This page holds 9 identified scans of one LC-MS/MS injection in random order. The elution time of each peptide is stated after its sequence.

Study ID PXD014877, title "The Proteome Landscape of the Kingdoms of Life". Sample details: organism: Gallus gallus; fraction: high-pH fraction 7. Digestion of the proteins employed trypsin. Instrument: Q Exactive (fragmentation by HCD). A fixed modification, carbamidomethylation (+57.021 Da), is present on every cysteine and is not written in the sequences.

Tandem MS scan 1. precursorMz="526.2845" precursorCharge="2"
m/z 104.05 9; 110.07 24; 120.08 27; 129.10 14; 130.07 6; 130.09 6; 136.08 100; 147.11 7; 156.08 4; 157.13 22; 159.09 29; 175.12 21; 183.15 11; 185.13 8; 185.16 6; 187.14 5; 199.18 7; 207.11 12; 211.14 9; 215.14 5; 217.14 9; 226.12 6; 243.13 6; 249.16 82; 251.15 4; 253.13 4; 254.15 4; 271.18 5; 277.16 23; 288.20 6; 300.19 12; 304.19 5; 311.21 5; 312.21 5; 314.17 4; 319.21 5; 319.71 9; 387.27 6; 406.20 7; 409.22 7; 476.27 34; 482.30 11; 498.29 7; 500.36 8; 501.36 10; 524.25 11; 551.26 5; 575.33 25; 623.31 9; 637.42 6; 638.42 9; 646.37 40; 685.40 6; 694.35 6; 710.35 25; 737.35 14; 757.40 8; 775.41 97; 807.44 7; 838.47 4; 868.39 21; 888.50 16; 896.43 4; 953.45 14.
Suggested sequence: YLEAVGMLR
Reliability: 0.99
Close rivals: none found
Marked peaks:
m/z 104.05 9 imm(M); 110.07 24 none; 120.08 27 none; 129.10 14 none; 130.07 6 none; 130.09 6 none; 136.08 100 imm(Y); 147.11 7 none; 156.08 4 none; 157.13 22 none; 159.09 29 none; 175.12 21 y1; 183.15 11 none; 185.13 8 none; 185.16 6 none; 187.14 5 none; 199.18 7 none; 207.11 12 none; 211.14 9 none; 215.14 5 int LE-CO; 217.14 9 none; 226.12 6 none; 243.13 6 int LE; 249.16 82 a2; 251.15 4 none; 253.13 4 none; 254.15 4 none; 271.18 5 y2-NH3; 277.16 23 b2; 288.20 6 y2; 300.19 12 none; 304.19 5 none; 311.21 5 none; 312.21 5 none; 314.17 4 int LEA; 319.21 5 none; 319.71 9 none; 387.27 6 none; 406.20 7 b3; 409.22 7 none; 476.27 34 y4; 482.30 11 none; 498.29 7 none; 500.36 8 none; 501.36 10 none; 524.25 11 none; 551.26 5 none; 575.33 25 y5; 623.31 9 none; 637.42 6 none; 638.42 9 none; 646.37 40 y6; 685.40 6 none; 694.35 6 none; 710.35 25 none; 737.35 14 none; 757.40 8 y7-H2O; 775.41 97 y7; 807.44 7 none; 838.47 4 none; 868.39 21 none; 888.50 16 y8; 896.43 4 none; 953.45 14 none.
Probable co-eluting peptide: VGWSVDFSR/2 at m/z 526.76, with 409.22: y3; 524.25: y4; 623.31: y5; 710.35: y6; 953.45: y8
Retention time: 114.2 min

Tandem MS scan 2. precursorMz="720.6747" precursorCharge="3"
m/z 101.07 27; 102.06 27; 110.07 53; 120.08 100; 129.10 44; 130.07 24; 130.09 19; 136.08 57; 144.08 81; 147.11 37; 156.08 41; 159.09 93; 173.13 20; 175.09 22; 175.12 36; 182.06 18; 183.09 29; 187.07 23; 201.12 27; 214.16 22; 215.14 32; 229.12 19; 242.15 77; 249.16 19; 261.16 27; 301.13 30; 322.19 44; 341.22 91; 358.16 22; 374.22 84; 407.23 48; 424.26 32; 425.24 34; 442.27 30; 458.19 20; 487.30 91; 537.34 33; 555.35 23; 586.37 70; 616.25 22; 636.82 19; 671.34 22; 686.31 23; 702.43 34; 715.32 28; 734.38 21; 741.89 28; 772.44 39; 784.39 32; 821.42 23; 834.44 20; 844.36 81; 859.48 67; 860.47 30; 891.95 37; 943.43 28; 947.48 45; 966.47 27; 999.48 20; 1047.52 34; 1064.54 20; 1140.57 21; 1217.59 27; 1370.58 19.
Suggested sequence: HYWEVEVGDGESWVLGAAR
Reliability: 0.99
Close rivals: none found
Marked peaks:
m/z 101.07 27 none; 102.06 27 imm(E); 110.07 53 imm(H); 120.08 100 none; 129.10 44 none; 130.07 24 none; 130.09 19 none; 136.08 57 imm(Y); 144.08 81 none; 147.11 37 none; 156.08 41 none; 159.09 93 imm(W); 173.13 20 none; 175.09 22 none; 175.12 36 y1; 182.06 18 none; 183.09 29 none; 187.07 23 none; 201.12 27 none; 214.16 22 none; 215.14 32 none; 229.12 19 none; 242.15 77 int LGA; 249.16 19 none; 261.16 27 none; 301.13 30 b2; 322.19 44 none; 341.22 91 int VLGA; 358.16 22 none; 374.22 84 y4; 407.23 48 none; 424.26 32 none; 425.24 34 none; 442.27 30 none; 458.19 20 none; 487.30 91 y5; 537.34 33 none; 555.35 23 none; 586.37 70 y6; 616.25 22 b4; 636.82 19 none; 671.34 22 none; 686.31 23 none; 702.43 34 none; 715.32 28 b5; 734.38 21 none; 741.89 28 none; 772.44 39 y7; 784.39 32 none; 821.42 23 none; 834.44 20 none; 844.36 81 b6; 859.48 67 y8; 860.47 30 none; 891.95 37 none; 943.43 28 b7; 947.48 45 none; 966.47 27 none; 999.48 20 none; 1047.52 34 none; 1064.54 20 none; 1140.57 21 none; 1217.59 27 y12; 1370.58 19 b12-H2O.
Retention time: 161.2 min

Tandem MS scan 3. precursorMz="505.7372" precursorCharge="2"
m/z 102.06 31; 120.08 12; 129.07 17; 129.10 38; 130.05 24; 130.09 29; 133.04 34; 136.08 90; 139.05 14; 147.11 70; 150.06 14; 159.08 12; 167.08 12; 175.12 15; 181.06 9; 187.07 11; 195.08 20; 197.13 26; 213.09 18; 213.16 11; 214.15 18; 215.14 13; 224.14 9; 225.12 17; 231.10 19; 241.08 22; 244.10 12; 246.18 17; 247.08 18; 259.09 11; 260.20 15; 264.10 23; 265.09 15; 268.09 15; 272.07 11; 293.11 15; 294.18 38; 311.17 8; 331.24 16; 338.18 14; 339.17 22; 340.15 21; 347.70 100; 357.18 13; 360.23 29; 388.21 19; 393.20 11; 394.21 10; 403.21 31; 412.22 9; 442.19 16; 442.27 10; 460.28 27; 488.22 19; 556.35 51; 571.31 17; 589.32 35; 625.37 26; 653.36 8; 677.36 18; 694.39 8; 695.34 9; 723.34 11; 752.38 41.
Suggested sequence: EEYEEALK
Reliability: 0.99
Close rivals: none found
Marked peaks:
m/z 102.06 31 a1; 120.08 12 none; 129.07 17 none; 129.10 38 y1-H2O; 130.05 24 none; 130.09 29 y1-NH3; 133.04 34 none; 136.08 90 imm(Y); 139.05 14 none; 147.11 70 y1; 150.06 14 none; 159.08 12 none; 167.08 12 none; 175.12 15 none; 181.06 9 none; 187.07 11 none; 195.08 20 none; 197.13 26 none; 213.09 18 none; 213.16 11 none; 214.15 18 none; 215.14 13 none; 224.14 9 none; 225.12 17 none; 231.10 19 a2; 241.08 22 b2-H2O; 244.10 12 none; 246.18 17 none; 247.08 18 none; 259.09 11 b2; 260.20 15 y2; 264.10 23 none; 265.09 15 none; 268.09 15 none; 272.07 11 none; 293.11 15 none; 294.18 38 none; 311.17 8 none; 331.24 16 y3; 338.18 14 none; 339.17 22 none; 340.15 21 none; 347.70 100 none; 357.18 13 none; 360.23 29 none; 388.21 19 none; 393.20 11 none; 394.21 10 none; 403.21 31 none; 412.22 9 none; 442.19 16 none; 442.27 10 y4-H2O; 460.28 27 y4; 488.22 19 none; 556.35 51 none; 571.31 17 y5-H2O; 589.32 35 y5; 625.37 26 none; 653.36 8 none; 677.36 18 none; 694.39 8 none; 695.34 9 none; 723.34 11 none; 752.38 41 y6.
Retention time: 52.7 min

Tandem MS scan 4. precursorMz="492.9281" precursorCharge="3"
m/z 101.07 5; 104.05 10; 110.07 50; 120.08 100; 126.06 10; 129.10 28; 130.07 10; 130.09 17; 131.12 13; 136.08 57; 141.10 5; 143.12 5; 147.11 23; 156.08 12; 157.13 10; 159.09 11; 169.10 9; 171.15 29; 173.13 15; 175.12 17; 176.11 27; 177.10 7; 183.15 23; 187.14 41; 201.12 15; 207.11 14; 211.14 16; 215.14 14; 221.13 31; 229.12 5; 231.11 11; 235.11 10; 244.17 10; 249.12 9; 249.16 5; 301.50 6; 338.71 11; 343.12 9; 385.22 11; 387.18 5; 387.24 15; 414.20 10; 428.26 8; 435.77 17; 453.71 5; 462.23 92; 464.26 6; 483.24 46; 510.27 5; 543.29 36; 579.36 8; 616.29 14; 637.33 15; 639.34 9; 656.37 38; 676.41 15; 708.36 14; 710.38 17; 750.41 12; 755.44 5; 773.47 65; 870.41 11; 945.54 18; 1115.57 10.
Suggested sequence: FTLSDGTVLSAHTK
Reliability: 0.99
Close rivals: none found
Marked peaks:
m/z 101.07 5 none; 104.05 10 none; 110.07 50 imm(H); 120.08 100 imm(F); 126.06 10 none; 129.10 28 y1-H2O; 130.07 10 none; 130.09 17 y1-NH3; 131.12 13 none; 136.08 57 none; 141.10 5 none; 143.12 5 none; 147.11 23 y1; 156.08 12 none; 157.13 10 none; 159.09 11 none; 169.10 9 none; 171.15 29 none; 173.13 15 none; 175.12 17 none; 176.11 27 none; 177.10 7 none; 183.15 23 none; 187.14 41 none; 201.12 15 none; 207.11 14 none; 211.14 16 none; 215.14 14 none; 221.13 31 a2; 229.12 5 none; 231.11 11 b2-H2O; 235.11 10 none; 244.17 10 none; 249.12 9 b2; 249.16 5 none; 301.50 6 none; 338.71 11 none; 343.12 9 none; 385.22 11 y3; 387.18 5 none; 387.24 15 none; 414.20 10 none; 428.26 8 none; 435.77 17 none; 453.71 5 none; 462.23 92 none; 464.26 6 none; 483.24 46 none; 510.27 5 none; 543.29 36 y5; 579.36 8 none; 616.29 14 none; 637.33 15 none; 639.34 9 y6-NH3; 656.37 38 y6; 676.41 15 none; 708.36 14 none; 710.38 17 none; 750.41 12 none; 755.44 5 y7; 773.47 65 none; 870.41 11 none; 945.54 18 none; 1115.57 10 y11.
Retention time: 101.8 min

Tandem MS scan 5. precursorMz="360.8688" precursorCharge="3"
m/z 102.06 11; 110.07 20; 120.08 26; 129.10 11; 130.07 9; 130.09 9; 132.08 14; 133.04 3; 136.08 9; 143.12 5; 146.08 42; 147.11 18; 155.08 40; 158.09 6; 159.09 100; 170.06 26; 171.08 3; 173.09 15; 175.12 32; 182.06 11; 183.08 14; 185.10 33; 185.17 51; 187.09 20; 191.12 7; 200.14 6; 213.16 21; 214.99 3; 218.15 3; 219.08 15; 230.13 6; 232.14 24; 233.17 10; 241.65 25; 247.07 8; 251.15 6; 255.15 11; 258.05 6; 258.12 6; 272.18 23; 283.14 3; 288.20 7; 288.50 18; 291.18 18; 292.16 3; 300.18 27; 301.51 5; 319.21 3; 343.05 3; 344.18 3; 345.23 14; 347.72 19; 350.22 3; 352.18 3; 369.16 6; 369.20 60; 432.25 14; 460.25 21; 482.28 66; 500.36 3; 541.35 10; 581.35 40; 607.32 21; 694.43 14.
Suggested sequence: EAWLVIHGR
Reliability: 0.99
Close rivals: none found
Marked peaks:
m/z 102.06 11 a1; 110.07 20 imm(H); 120.08 26 none; 129.10 11 none; 130.07 9 none; 130.09 9 none; 132.08 14 none; 133.04 3 none; 136.08 9 none; 143.12 5 none; 146.08 42 none; 147.11 18 none; 155.08 40 none; 158.09 6 y1-NH3; 159.09 100 imm(W); 170.06 26 none; 171.08 3 none; 173.09 15 a2; 175.12 32 y1; 182.06 11 none; 183.08 14 b2-H2O; 185.10 33 y3++; 185.17 51 int LV-CO; 187.09 20 none; 191.12 7 none; 200.14 6 none; 213.16 21 int LV; 214.99 3 none; 218.15 3 none; 219.08 15 none; 230.13 6 int AW-CO; 232.14 24 y2; 233.17 10 none; 241.65 25 y4++; 247.07 8 none; 251.15 6 int IH; 255.15 11 none; 258.05 6 none; 258.12 6 int AW; 272.18 23 none; 283.14 3 none; 288.20 7 none; 288.50 18 none; 291.18 18 y5++; 292.16 3 none; 300.18 27 none; 301.51 5 none; 319.21 3 none; 343.05 3 none; 344.18 3 none; 345.23 14 none; 347.72 19 y6++; 350.22 3 int VIH; 352.18 3 y3-NH3; 369.16 6 b3-H2O; 369.20 60 y3; 432.25 14 y7-NH3++; 460.25 21 none; 482.28 66 y4; 500.36 3 none; 541.35 10 none; 581.35 40 y5; 607.32 21 none; 694.43 14 y6.
Retention time: 94.2 min

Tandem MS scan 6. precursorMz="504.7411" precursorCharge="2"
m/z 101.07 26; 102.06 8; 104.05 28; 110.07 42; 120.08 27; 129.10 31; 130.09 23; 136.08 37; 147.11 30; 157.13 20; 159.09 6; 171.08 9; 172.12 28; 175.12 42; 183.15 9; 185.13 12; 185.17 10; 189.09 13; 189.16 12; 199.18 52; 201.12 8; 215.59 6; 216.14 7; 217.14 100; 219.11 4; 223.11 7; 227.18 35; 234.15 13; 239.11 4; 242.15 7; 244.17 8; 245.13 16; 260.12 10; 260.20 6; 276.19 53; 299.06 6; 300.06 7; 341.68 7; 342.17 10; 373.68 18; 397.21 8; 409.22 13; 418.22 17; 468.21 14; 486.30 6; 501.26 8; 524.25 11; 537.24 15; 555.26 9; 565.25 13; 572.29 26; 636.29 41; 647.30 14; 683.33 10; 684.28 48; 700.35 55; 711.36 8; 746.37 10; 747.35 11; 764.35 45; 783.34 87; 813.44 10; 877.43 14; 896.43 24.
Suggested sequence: MLQAM[Oxidation]GWR
Reliability: 0.99
Close rivals: none found
Marked peaks:
m/z 101.07 26 imm(Q); 102.06 8 none; 104.05 28 imm(M); 110.07 42 none; 120.08 27 none; 129.10 31 none; 130.09 23 none; 136.08 37 none; 147.11 30 none; 157.13 20 none; 159.09 6 imm(W); 171.08 9 none; 172.12 28 none; 175.12 42 y1; 183.15 9 none; 185.13 12 none; 185.17 10 none; 189.09 13 none; 189.16 12 none; 199.18 52 none; 201.12 8 none; 215.59 6 none; 216.14 7 none; 217.14 100 a2; 219.11 4 none; 223.11 7 none; 227.18 35 none; 234.15 13 none; 239.11 4 none; 242.15 7 none; 244.17 8 none; 245.13 16 b2; 260.12 10 none; 260.20 6 none; 276.19 53 none; 299.06 6 none; 300.06 7 none; 341.68 7 none; 342.17 10 none; 373.68 18 none; 397.21 8 none; 409.22 13 none; 418.22 17 y3; 468.21 14 none; 486.30 6 none; 501.26 8 y4-CH4SO; 524.25 11 none; 537.24 15 none; 555.26 9 none; 565.25 13 y4; 572.29 26 y5-CH4SO; 636.29 41 y5; 647.30 14 none; 683.33 10 none; 684.28 48 none; 700.35 55 y6-CH4SO; 711.36 8 none; 746.37 10 none; 747.35 11 none; 764.35 45 y6; 783.34 87 none; 813.44 10 none; 877.43 14 y7; 896.43 24 none.
Retention time: 73.2 min

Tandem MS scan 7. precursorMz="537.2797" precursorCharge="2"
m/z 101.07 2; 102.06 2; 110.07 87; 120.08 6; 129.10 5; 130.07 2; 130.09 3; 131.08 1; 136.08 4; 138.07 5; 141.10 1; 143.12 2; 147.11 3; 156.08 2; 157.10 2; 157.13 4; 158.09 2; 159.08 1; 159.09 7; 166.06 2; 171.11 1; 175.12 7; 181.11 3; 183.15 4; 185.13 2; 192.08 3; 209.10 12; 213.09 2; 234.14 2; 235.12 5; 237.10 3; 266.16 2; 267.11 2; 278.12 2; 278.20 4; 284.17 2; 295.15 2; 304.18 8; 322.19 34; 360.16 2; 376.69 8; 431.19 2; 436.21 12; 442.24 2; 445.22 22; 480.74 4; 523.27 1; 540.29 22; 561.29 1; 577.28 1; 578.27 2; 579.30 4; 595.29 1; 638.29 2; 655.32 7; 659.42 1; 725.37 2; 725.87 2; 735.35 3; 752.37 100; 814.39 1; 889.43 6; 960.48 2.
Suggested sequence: IAHPDFAFR
Reliability: 0.99
Close rivals: none found
Marked peaks:
m/z 101.07 2 none; 102.06 2 none; 110.07 87 imm(H); 120.08 6 imm(F); 129.10 5 none; 130.07 2 none; 130.09 3 none; 131.08 1 none; 136.08 4 none; 138.07 5 none; 141.10 1 none; 143.12 2 none; 147.11 3 none; 156.08 2 none; 157.10 2 none; 157.13 4 a2; 158.09 2 y1-NH3; 159.08 1 none; 159.09 7 none; 166.06 2 none; 171.11 1 none; 175.12 7 y1; 181.11 3 int AH-CO; 183.15 4 none; 185.13 2 b2; 192.08 3 none; 209.10 12 int AH; 213.09 2 int PD; 234.14 2 none; 235.12 5 int HP; 237.10 3 none; 266.16 2 none; 267.11 2 none; 278.12 2 none; 278.20 4 none; 284.17 2 none; 295.15 2 none; 304.18 8 b3-H2O; 322.19 34 b3; 360.16 2 int PDF; 376.69 8 b7++; 431.19 2 none; 436.21 12 y7-H2O++; 442.24 2 none; 445.22 22 y7++; 480.74 4 y8++; 523.27 1 y4-NH3; 540.29 22 y4; 561.29 1 none; 577.28 1 none; 578.27 2 none; 579.30 4 none; 595.29 1 none; 638.29 2 y5-NH3; 655.32 7 y5; 659.42 1 none; 725.37 2 none; 725.87 2 none; 735.35 3 y6-NH3; 752.37 100 b7; 814.39 1 none; 889.43 6 y7; 960.48 2 none.
Retention time: 89.1 min

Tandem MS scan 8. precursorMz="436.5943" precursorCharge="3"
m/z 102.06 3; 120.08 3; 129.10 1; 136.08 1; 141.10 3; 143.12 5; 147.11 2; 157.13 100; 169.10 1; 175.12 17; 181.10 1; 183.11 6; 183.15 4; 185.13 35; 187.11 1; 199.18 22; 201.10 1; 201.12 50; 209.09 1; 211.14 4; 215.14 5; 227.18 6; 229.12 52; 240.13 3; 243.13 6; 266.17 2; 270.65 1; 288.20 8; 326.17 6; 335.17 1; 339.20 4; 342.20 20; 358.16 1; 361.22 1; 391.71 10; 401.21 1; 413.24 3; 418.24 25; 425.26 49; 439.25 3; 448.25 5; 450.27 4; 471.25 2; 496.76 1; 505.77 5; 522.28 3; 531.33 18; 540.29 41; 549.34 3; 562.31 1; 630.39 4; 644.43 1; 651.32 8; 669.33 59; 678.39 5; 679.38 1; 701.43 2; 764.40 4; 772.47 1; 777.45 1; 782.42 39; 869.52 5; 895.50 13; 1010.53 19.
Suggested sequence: VEPLPAAVLGSVR
Reliability: 0.99
Close rivals: none found
Marked peaks:
m/z 102.06 3 imm(E); 120.08 3 none; 129.10 1 none; 136.08 1 none; 141.10 3 none; 143.12 5 none; 147.11 2 none; 157.13 100 none; 169.10 1 none; 175.12 17 y1; 181.10 1 none; 183.11 6 none; 183.15 4 none; 185.13 35 none; 187.11 1 none; 199.18 22 none; 201.10 1 none; 201.12 50 a2; 209.09 1 none; 211.14 4 none; 215.14 5 none; 227.18 6 none; 229.12 52 b2; 240.13 3 int PAA; 243.13 6 none; 266.17 2 y5++; 270.65 1 none; 288.20 8 none; 326.17 6 b3; 335.17 1 none; 339.20 4 int PAAV; 342.20 20 none; 358.16 1 none; 361.22 1 y3; 391.71 10 none; 401.21 1 y4-NH3; 413.24 3 none; 418.24 25 y4; 425.26 49 none; 439.25 3 b4; 448.25 5 none; 450.27 4 int PLPAA; 471.25 2 none; 496.76 1 none; 505.77 5 none; 522.28 3 none; 531.33 18 y5; 540.29 41 none; 549.34 3 int PLPAAV; 562.31 1 none; 630.39 4 y6; 644.43 1 none; 651.32 8 none; 669.33 59 none; 678.39 5 b7; 679.38 1 none; 701.43 2 y7; 764.40 4 none; 772.47 1 y8; 777.45 1 b8; 782.42 39 none; 869.52 5 y9; 895.50 13 none; 1010.53 19 none.
Probable co-eluting peptide: ALIDLLEDHLR/3 at m/z 436.58, with 185.13: b2; 288.20: y2; 425.26: y3; 540.29: y4; 669.33: y5; 782.42: y6; 895.50: y7; 1010.53: y8
Retention time: 152.0 min

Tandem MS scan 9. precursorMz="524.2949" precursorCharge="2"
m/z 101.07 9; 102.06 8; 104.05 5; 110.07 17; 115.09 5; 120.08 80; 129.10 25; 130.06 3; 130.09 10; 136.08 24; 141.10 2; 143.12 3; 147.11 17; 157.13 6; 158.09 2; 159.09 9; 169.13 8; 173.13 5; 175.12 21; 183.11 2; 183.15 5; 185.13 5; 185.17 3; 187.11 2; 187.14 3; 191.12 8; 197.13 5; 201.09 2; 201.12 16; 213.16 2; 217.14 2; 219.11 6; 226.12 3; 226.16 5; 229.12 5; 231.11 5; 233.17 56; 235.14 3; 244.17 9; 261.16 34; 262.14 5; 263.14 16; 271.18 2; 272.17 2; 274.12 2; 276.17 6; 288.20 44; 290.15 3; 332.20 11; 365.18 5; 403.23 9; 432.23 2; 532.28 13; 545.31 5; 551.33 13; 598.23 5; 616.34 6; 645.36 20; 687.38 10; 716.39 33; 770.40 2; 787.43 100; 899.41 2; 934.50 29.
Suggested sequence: IFAAIEDLR
Reliability: 0.99
Close rivals: none found
Marked peaks:
m/z 101.07 9 none; 102.06 8 imm(E); 104.05 5 none; 110.07 17 none; 115.09 5 none; 120.08 80 imm(F); 129.10 25 none; 130.06 3 none; 130.09 10 none; 136.08 24 none; 141.10 2 none; 143.12 3 none; 147.11 17 none; 157.13 6 int AI-CO; 158.09 2 y1-NH3; 159.09 9 none; 169.13 8 none; 173.13 5 none; 175.12 21 y1; 183.11 2 none; 183.15 5 none; 185.13 5 int AI; 185.17 3 none; 187.11 2 none; 187.14 3 none; 191.12 8 int FA-CO; 197.13 5 none; 201.09 2 none; 201.12 16 int DL-CO; 213.16 2 none; 217.14 2 none; 219.11 6 int FA; 226.12 3 none; 226.16 5 none; 229.12 5 int DL; 231.11 5 none; 233.17 56 a2; 235.14 3 none; 244.17 9 none; 261.16 34 b2; 262.14 5 none; 263.14 16 none; 271.18 2 y2-NH3; 272.17 2 none; 274.12 2 none; 276.17 6 none; 288.20 44 y2; 290.15 3 int FAA; 332.20 11 b3; 365.18 5 none; 403.23 9 b4; 432.23 2 none; 532.28 13 y4; 545.31 5 none; 551.33 13 none; 598.23 5 none; 616.34 6 none; 645.36 20 b6; 687.38 10 none; 716.39 33 y6; 770.40 2 y7-NH3; 787.43 100 y7; 899.41 2 none; 934.50 29 y8.
Retention time: 127.0 min